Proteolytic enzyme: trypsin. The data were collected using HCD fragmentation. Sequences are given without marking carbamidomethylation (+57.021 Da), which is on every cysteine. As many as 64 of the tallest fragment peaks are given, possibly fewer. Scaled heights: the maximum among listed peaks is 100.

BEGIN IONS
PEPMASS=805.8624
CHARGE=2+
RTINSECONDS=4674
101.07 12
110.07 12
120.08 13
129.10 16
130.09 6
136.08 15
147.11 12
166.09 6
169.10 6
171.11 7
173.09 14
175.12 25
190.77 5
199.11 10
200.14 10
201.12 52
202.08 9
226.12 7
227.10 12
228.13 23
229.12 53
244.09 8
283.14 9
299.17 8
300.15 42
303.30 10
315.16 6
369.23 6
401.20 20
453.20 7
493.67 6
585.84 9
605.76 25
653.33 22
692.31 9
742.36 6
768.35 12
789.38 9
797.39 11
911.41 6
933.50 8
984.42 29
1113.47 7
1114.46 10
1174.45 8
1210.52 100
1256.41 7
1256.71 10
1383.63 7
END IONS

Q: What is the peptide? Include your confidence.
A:
1. DIATPETDDSIYDR 99%

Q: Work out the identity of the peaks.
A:
* 136.08 = immonium Y
* 171.11 = internal TP-28
* 173.09 = internal AT
* 175.12 = y1
* 199.11 = internal TP
* 201.12 = a2
* 227.10 = internal PE
* 229.12 = b2
* 300.15 = b3
* 401.20 = b4
* 453.20 = y3
* 605.76 = y10^2
* 653.33 = y5
* 768.35 = y6
* 984.42 = y8
* 1113.47 = y9
* 1210.52 = y10